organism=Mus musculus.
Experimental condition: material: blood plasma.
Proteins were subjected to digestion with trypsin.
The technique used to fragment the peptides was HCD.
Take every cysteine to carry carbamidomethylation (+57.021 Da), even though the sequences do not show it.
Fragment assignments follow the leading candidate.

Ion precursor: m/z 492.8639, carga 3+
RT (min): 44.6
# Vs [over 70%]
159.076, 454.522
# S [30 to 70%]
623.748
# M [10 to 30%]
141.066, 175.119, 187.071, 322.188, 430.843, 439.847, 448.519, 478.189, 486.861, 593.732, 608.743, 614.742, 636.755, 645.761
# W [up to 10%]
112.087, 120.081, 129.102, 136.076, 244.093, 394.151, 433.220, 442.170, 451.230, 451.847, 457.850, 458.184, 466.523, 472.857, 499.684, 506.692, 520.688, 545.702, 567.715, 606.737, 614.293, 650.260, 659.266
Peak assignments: none
Best candidate: none found
Measured neutral mass: 1475.570 Da